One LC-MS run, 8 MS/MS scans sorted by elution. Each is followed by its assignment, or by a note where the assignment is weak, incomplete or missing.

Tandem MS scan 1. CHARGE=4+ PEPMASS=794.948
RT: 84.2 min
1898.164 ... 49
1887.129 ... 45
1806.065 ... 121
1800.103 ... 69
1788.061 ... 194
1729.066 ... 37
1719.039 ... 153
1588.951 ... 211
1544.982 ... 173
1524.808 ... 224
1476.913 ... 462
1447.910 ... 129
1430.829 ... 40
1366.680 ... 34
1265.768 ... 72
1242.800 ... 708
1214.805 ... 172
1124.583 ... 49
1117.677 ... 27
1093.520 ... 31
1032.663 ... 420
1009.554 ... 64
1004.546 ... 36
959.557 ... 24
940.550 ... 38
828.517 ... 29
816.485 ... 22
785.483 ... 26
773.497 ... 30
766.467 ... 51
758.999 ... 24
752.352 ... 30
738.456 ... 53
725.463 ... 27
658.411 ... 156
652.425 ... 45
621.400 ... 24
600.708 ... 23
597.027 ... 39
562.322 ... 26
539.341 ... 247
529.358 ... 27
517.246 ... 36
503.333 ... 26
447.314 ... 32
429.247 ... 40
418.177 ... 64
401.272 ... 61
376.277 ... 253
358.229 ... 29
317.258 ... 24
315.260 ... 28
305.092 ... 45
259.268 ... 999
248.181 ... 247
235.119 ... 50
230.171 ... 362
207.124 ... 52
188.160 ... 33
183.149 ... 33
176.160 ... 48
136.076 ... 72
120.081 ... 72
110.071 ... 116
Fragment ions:
m/z 376.277: y1 +K(tmt)
m/z 539.341: y2 +Y
m/z 652.425: y3 +I
m/z 766.467: y4 +N
m/z 1009.554: y7 +GGE
m/z 1124.583: y8 +D
m/z 358.229: b1 +(tmt)-Q
m/z 562.322: b3 +FG
m/z 1032.663: b5 +IK(tmt)
m/z 1242.800: b7 +PI
m/z 1476.913: b9 +PH
m/z 1719.039: b11 +IE
m/z 1806.065: b12 +S
m/z 1788.061: b12-18
m/z 1887.129: b13-18
m/z 1214.805: a7
m/z 207.124: internal PH-28
m/z 235.119: internal PH
m/z 110.071: immonium H
m/z 120.081: immonium F
m/z 136.076: immonium Y
m/z 230.171: tag ion
Rank 1: (tmt)-QFGIK(tmt)PIPHIESVFDGGENIYK(tmt) via the M+1 peak (confidence 99%)
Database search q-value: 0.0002 | Protein: 5-amino-6-(5-phospho-D-ribitylamino)uracil phosphatase YwtE (ywtE, P96741) | Position in protein: 146-167 | Organism: Bacillus subtilis | Measured neutral mass: 3175.763 Da (M+1 peak) | Order not shown by the fragments: F2-G3, I4-K5, P6-I7, P8-H9, I10-E11, V13-F14, G16-E18

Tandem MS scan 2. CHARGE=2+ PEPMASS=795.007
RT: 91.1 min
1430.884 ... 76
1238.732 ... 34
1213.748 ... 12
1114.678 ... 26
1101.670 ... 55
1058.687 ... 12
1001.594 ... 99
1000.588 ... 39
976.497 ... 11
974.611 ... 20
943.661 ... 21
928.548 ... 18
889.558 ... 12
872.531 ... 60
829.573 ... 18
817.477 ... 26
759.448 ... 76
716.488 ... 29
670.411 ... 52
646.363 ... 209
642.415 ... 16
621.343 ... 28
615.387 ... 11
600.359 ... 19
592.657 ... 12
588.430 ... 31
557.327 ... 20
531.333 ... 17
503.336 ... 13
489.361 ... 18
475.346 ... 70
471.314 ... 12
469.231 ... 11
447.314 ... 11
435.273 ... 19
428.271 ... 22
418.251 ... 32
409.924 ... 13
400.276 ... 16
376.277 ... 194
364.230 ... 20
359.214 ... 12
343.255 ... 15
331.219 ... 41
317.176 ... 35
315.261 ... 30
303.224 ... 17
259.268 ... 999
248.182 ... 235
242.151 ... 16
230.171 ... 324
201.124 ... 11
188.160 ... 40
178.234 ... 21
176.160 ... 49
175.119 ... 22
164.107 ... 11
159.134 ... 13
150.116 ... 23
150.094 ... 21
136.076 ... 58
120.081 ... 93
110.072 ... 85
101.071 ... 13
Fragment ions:
m/z 376.277: y1 +K(tmt)
m/z 475.346: y2 +V
m/z 588.430: y3 +I
m/z 716.488: y4 +Q
m/z 829.573: y5 +L
m/z 331.219: b1 +(tmt)-T
m/z 418.251: b2 +S
m/z 531.333: b3 +L
m/z 646.363: b4 +D
m/z 759.448: b5 +I
m/z 872.531: b6 +L
m/z 1000.588: b7 +Q
m/z 303.224: a1
m/z 503.336: a3
m/z 101.071: immonium Q
m/z 230.171: tag ion
m/z 1001.594: b7 isotope
Rank 1: (tmt)-TSLDILQIVK(tmt) via the M+1 peak (confidence 99%)
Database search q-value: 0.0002 | Protein: Uncharacterized UDP-glucosyltransferase YdhE (ydhE, O05496) | Position in protein: 81-90 | Organism: Bacillus subtilis | Measured neutral mass: 1587.999 Da (M+1 peak) | Order not shown by the fragments: none

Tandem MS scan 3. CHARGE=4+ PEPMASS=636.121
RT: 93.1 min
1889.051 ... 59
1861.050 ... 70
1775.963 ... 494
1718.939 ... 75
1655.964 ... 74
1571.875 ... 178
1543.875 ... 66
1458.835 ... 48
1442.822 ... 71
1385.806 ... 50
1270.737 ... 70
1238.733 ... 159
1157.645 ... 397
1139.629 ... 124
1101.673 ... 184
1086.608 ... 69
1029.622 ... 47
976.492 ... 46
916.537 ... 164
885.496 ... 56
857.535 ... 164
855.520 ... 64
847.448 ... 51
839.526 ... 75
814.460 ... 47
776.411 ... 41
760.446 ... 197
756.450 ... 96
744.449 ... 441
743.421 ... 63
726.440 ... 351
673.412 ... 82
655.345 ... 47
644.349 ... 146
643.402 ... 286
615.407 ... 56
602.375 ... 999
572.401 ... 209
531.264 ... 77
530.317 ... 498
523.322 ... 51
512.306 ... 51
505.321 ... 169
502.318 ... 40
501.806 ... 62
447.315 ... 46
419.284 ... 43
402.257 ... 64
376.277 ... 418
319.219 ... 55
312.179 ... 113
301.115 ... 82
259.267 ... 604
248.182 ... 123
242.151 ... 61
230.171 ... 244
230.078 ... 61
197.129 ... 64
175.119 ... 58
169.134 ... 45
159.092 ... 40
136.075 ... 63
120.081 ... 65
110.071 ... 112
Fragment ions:
m/z 376.277: y1 +K(tmt)
m/z 505.321: y2 +E
m/z 602.375: y3 +P
m/z 673.412: y4 +A
m/z 760.446: y5 +S
m/z 916.537: y7 +GV
m/z 1029.622: y8 +I
m/z 402.257: b2 +(tmt)-AT
m/z 530.317: b3 +Q
m/z 643.402: b4 +I
m/z 744.449: b5 +T
m/z 857.535: b6 +L
m/z 1086.608: b8 +N(deam)N
m/z 1157.645: b9 +A
m/z 1270.737: b10 +L
m/z 743.421: y5-17
m/z 512.306: b3-18
m/z 726.440: b5-18
m/z 839.526: b6-18
m/z 1139.629: b9-18
m/z 502.318: a3
m/z 615.407: a4
m/z 230.078: internal N(deam)N
m/z 242.151: internal QI
m/z 301.115: internal N(deam)NA
m/z 230.171: tag ion
Rank 1: (tmt)-ATQITLN(deam)NALQLIGVSAPEK(tmt) via the M+1 peak (confidence 60%); or (tmt)-ATQITLNN(deam)ALQ(deam)LIGVSAPEK(tmt) (confidence 20%); or (tmt)-ATQITLN(deam)NALQ(deam)LIGVSAPEK(tmt) (confidence 10%)
Protein: Arginine--tRNA ligase (argS, P46906) | Position in protein: 536-555 | Organism: Bacillus subtilis | Measured neutral mass: 2540.455 Da (M+1 peak)

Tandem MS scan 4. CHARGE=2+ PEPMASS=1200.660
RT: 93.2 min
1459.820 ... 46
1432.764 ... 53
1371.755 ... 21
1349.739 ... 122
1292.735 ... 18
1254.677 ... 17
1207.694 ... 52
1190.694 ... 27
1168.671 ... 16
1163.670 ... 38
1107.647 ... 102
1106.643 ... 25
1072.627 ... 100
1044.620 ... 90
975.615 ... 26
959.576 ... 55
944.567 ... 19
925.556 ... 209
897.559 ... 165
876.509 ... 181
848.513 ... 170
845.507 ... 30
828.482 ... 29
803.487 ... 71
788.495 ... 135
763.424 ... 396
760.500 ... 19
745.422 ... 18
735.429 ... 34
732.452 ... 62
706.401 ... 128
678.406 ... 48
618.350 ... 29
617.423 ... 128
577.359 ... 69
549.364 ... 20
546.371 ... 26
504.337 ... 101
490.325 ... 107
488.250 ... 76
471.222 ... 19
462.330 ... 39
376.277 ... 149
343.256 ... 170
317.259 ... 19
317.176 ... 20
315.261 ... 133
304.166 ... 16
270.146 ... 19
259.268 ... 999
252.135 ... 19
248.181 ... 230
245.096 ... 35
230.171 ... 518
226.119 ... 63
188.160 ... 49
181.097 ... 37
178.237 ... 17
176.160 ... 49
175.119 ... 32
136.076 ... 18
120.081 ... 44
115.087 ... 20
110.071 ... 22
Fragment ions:
m/z 376.277: y1 +K(tmt)
m/z 504.337: y2 +Q
m/z 617.423: y3 +I
m/z 732.452: y4 +D
m/z 803.487: y5 +A
m/z 959.576: y7 +GV
m/z 1106.643: y8 +F
m/z 343.256: b1 +(tmt)-I
m/z 490.325: b2 +F
m/z 577.359: b3 +S
m/z 706.401: b4 +E
m/z 763.424: b5 +G
m/z 876.509: b6 +L
m/z 315.261: a1
m/z 462.330: a2
m/z 549.364: a3
m/z 678.406: a4
m/z 735.429: a5
m/z 848.513: a6
m/z 252.135: internal PAT-18
m/z 270.146: internal PAT
m/z 304.166: internal FGV
m/z 120.081: immonium F
m/z 230.171: tag ion
m/z 1107.647: y8 isotope
Rank 1: (tmt)-IFSEGLPATM(ox)FGVADIQK(tmt) via the M+2 peak (confidence 98%)
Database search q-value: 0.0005 | Protein: Uncharacterized protein YurT (yurT, O32161) | Position in protein: 70-87 | Organism: Bacillus subtilis | Measured neutral mass: 2399.305 Da (M+2 peak) | Order not shown by the fragments: P7-M10, G12-V13

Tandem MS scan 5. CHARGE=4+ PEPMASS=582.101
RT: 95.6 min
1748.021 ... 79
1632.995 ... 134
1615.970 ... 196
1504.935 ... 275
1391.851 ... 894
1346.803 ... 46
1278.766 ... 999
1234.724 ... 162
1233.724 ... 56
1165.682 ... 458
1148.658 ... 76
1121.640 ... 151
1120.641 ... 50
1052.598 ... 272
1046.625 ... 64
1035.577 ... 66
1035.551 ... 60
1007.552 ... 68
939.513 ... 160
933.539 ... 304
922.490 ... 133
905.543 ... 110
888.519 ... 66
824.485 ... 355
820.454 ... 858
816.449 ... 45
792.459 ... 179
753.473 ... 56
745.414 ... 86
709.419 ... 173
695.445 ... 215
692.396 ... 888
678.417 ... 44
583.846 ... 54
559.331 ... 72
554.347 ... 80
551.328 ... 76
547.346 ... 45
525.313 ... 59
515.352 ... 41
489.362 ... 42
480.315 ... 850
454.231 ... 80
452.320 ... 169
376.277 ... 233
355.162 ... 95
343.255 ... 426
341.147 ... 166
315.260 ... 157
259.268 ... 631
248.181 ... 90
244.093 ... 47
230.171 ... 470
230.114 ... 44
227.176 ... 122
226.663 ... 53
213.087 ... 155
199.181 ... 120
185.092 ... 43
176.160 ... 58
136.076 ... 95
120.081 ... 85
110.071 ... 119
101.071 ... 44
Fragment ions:
m/z 376.277: y1 +K(tmt)
m/z 695.445: y3 +YR
m/z 824.485: y4 +E
m/z 939.513: y5 +D
m/z 1052.598: y6 +I
m/z 1165.682: y7 +L
m/z 1278.766: y8 +L
m/z 1391.851: y9 +L
m/z 1504.935: y10 +L
m/z 1632.995: y11 +Q
m/z 1748.021: y12 +D
m/z 343.255: b1 +(tmt)-I
m/z 480.315: b2 +H
m/z 692.396: b4 +PD
m/z 820.454: b5 +Q
m/z 933.539: b6 +L
m/z 1046.625: b7 +L
m/z 515.352: y2-17
m/z 678.417: y3-17
m/z 922.490: y5-17
m/z 1035.577: y6-17
m/z 1148.658: y7-17
m/z 1615.970: y11-17
m/z 315.260: a1
m/z 452.320: a2
m/z 792.459: a5
m/z 905.543: a6
m/z 185.092: internal PD-28
m/z 199.181: internal LL-28
m/z 213.087: internal PD
m/z 227.176: internal LL
m/z 244.093: internal DQ
m/z 341.147: internal PDQ
m/z 454.231: internal PDQL
m/z 101.071: immonium Q
m/z 110.071: immonium H
m/z 136.076: immonium Y
m/z 230.171: tag ion
Rank 1: (tmt)-IHPDQLLLLIDEYRK(tmt) via the M+1 peak (confidence 99%)
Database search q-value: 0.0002 | Protein: GTPase Era (era, P42182) | Position in protein: 129-143 | Organism: Bacillus subtilis | Measured neutral mass: 2324.375 Da (M+1 peak) | Order not shown by the fragments: Y13-R14

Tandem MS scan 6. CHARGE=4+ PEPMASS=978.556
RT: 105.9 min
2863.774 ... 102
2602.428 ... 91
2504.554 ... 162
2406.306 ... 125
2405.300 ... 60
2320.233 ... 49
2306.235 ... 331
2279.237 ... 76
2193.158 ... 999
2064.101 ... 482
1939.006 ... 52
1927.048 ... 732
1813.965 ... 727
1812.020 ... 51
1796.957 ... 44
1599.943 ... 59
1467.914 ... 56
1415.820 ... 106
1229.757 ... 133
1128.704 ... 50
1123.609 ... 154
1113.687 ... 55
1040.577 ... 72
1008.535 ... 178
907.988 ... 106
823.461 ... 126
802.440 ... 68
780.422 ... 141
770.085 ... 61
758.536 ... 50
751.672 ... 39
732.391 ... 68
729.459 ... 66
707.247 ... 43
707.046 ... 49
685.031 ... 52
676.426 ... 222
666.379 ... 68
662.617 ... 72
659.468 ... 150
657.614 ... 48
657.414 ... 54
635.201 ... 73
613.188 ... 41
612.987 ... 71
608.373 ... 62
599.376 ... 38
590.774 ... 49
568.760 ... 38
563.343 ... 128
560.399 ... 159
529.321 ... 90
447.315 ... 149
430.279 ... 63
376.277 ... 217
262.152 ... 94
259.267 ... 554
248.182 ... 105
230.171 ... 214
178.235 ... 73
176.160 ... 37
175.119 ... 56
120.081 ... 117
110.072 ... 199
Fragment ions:
m/z 376.277: y1 +K(tmt)
m/z 447.315: y2 +A
m/z 560.399: y3 +L
m/z 659.468: y4 +V
m/z 758.536: y5 +V
m/z 1229.757: b7
m/z 1415.820: b9 +GE
m/z 1813.965: b13
m/z 1927.048: b14 +L
m/z 2064.101: b15 +H
m/z 2193.158: b16 +E
m/z 2306.235: b17 +L
m/z 2405.300: b18 +V
m/z 802.440: b18(3+)
m/z 1113.687: y9-64
m/z 2602.428: b20-17
m/z 657.414: internal LK(tmt)GE
m/z 110.072: immonium H
m/z 230.171: tag ion
m/z 2406.306: b18 isotope
Rank 1: (tmt)-EAIDTLK(tmt)GEGPEDLHELVLTLGSQM(ox)VVLAK(tmt) via the M+2 peak (confidence 90%)
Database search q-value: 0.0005 | Protein: Pyrimidine-nucleoside phosphorylase (pdp, P39142) | Position in protein: 255-284 | Organism: Bacillus subtilis | Measured neutral mass: 3910.195 Da (M+2 peak) | Order not shown by the fragments: E1-K7, G8-E9, G10-D13, L19-M25

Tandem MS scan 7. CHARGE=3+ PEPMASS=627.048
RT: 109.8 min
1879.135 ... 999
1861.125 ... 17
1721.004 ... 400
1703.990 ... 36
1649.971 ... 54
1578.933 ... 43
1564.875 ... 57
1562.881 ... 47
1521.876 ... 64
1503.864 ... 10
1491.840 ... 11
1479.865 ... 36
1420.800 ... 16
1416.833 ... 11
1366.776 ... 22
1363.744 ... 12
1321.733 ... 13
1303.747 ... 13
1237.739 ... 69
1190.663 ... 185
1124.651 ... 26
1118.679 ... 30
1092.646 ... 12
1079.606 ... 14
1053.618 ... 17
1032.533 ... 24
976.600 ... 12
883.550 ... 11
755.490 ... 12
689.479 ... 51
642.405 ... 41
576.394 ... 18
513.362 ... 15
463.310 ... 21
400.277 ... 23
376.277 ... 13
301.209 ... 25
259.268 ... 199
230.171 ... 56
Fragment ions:
m/z 376.277: y1 +K(tmt)
m/z 463.310: y2 +S
m/z 576.394: y3 +L
m/z 689.479: y4 +I
m/z 1053.618: y8
m/z 1124.651: y9 +A
m/z 1237.739: y10 +L
m/z 1366.776: y11 +E
m/z 1479.865: y12 +L
m/z 1578.933: y13 +V
m/z 301.209: b1 +(tmt)-A
m/z 400.277: b2 +V
m/z 513.362: b3 +L
m/z 642.405: b4 +E
m/z 755.490: b5 +L
m/z 883.550: b7 +AG
m/z 1190.663: b10 +VAD(na)
m/z 1303.747: b11 +I
m/z 1416.833: b12 +L
m/z 1503.864: b13 +S
m/z 1879.135: p
m/z 230.171: tag ion
Rank 1: (tmt)-AVLELAGVADILSK(tmt) + a sodium ion in place of a proton (+21.982 Da) (site open) (confidence 90%)
Protein: Small ribosomal subunit protein uS5 (rpsE, P21467) | Position in protein: 113-126 | Organism: Bacillus subtilis | Measured neutral mass: 1878.122 Da

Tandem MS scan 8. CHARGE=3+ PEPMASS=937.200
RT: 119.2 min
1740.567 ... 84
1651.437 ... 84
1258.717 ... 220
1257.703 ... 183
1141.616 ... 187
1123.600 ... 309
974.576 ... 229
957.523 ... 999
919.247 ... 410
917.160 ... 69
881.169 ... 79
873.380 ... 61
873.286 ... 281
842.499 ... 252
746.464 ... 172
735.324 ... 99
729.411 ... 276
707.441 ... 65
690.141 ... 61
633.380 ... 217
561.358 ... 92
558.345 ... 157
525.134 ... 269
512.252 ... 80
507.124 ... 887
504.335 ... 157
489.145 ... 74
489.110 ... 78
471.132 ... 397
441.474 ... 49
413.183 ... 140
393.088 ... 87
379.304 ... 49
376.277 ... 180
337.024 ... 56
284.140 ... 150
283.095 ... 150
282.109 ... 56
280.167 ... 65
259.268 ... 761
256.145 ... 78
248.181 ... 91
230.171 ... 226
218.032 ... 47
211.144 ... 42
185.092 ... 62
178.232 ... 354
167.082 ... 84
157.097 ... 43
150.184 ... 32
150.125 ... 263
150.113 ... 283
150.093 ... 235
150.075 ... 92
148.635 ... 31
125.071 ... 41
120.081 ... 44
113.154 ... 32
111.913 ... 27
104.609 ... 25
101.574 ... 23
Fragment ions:
m/z 376.277: y1 +K(tmt)
m/z 504.335: y2 +Q
m/z 633.380: y3 +E
m/z 746.464: y4 +I
m/z 974.576: y6 +EV
m/z 1257.703: y8 +PW
m/z 558.345: b3 +(tmt)-TVQ
m/z 729.411: b5 +GN
m/z 842.499: b6 +L
m/z 957.523: b7 +D
m/z 1141.616: b9 +PS
m/z 1123.600: b9-18
m/z 413.183: internal PWE
m/z 512.252: internal PWEV
m/z 230.171: tag ion
m/z 1258.717: y8 isotope
Rank 1: (tmt)-TVQGNLDPSILLAPWEVIEQK(tmt) via the M+1 peak (confidence 99%)
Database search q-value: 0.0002 | Protein: Uroporphyrinogen decarboxylase (hemE, P32395) | Position in protein: 282-302 | Organism: Bacillus subtilis | Measured neutral mass: 2808.578 Da (M+1 peak) | Order not shown by the fragments: T1-Q3, G4-N5, P8-S9, I10-A13, P14-W15, E16-V17

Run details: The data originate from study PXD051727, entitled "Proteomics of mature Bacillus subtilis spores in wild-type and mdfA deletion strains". The material is from Bacillus subtilis PY79. Conditions of this sample: strain: PY79; material: mature spores; extract: high pH reversed-phase peptide fraction; fraction: 6. The protease here was trypsin. MS used: Orbitrap Fusion.